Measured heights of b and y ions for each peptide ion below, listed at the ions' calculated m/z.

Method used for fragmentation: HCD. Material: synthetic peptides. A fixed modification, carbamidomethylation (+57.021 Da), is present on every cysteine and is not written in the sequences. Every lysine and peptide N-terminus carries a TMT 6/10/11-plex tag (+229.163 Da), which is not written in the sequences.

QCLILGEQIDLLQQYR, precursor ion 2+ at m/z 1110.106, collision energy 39
175.119 (31.0) = y1
338.182 (12.0) = y2
358.229 (62.0) = b1
466.241 (10.0) = y3
518.259 (84.0) = b2
594.299 (9.0) = y4
631.344 (100.0) = b3
707.383 (11.0) = y5
744.428 (84.0) = b4
820.468 (88.0) = y6
857.512 (41.0) = b5
914.533 (11.0) = b6
935.495 (11.0) = y7
1043.576 (16.0) = b7
1048.579 (5.0) = y8
1171.634 (9.0) = b8
1176.637 (9.0) = y9
1362.701 (19.0) = y11
1399.745 (7.0) = b10
1475.785 (13.0) = y12
1588.869 (5.0) = y13

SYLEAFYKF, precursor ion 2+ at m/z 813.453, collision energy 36
317.202 (38.0) = b1
480.266 (60.0) = b2
523.344 (42.0) = y2
593.350 (47.0) = b3
686.407 (48.0) = y3
722.392 (100.0) = b4
730.913 (45.0) = b8++
793.429 (87.0) = b5
833.476 (43.0) = y4
904.513 (58.0) = y5
940.498 (73.0) = b6
1033.556 (44.0) = y6
1103.561 (40.0) = b7
1146.640 (32.0) = y7
1309.703 (30.0) = y8

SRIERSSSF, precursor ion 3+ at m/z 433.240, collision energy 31
166.086 (100.0) = y1
237.155 (25.0) = b2++
253.118 (25.0) = y2
358.219 (18.8) = b4++
479.785 (6.2) = b6++
523.301 (12.5) = b7++
583.283 (12.5) = y5
712.326 (12.5) = y6
825.410 (18.8) = y7

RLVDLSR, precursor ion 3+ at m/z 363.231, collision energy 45
175.119 (100.0) = y1
193.639 (65.0) = b1++
250.181 (12.0) = b2++
262.151 (42.0) = y2
299.716 (9.0) = b3++
375.235 (64.0) = y3
386.271 (9.0) = b1
490.262 (29.0) = y4
499.355 (2.0) = b2
589.330 (10.0) = y5
598.424 (4.0) = b3
702.414 (8.0) = y6
713.451 (3.0) = b4

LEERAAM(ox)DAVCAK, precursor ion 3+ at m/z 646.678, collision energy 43
304.175 (4.3) = y3++
343.254 (33.3) = b1
376.276 (78.3) = y1
379.224 (33.3) = b4++
414.742 (7.2) = b5++
447.313 (72.5) = y2
450.261 (7.2) = b6++
472.297 (47.8) = b2
581.292 (10.1) = b8++
601.339 (34.8) = b3
607.344 (100.0) = y3
616.811 (2.9) = b9++
669.347 (7.2) = y10++
706.412 (24.6) = y4
757.441 (4.3) = b4
777.449 (34.8) = y5
892.476 (11.6) = y6
899.515 (2.9) = b6
1046.550 (4.3) = b7
1562.750 (5.8) = b12

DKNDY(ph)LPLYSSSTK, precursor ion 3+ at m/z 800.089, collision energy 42
345.197 (8.0) = b1
351.731 (1.0) = b2++
376.276 (17.0) = y1
408.753 (4.0) = b3++
466.266 (100.0) = b4++
477.323 (9.0) = y2
564.355 (11.0) = y3
587.781 (33.0) = b5++
644.323 (22.0) = b6++
651.387 (14.0) = y4
692.849 (6.0) = b7++
738.419 (23.0) = y5
749.391 (2.0) = b8++
901.483 (17.0) = y6
931.525 (11.0) = b4
1014.567 (4.0) = y7
1111.620 (9.0) = y8
1174.555 (3.0) = b5
1287.639 (2.0) = b6

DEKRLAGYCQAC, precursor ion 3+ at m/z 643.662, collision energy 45
179.048 (100.0) = y1
250.086 (12.0) = y2
345.197 (25.0) = b1
416.252 (6.0) = b3++
474.240 (9.0) = b2
494.303 (6.0) = b4++
550.845 (2.0) = b5++
586.364 (3.0) = b6++
614.874 (12.0) = b7++
696.406 (7.0) = b8++
776.421 (5.0) = b9++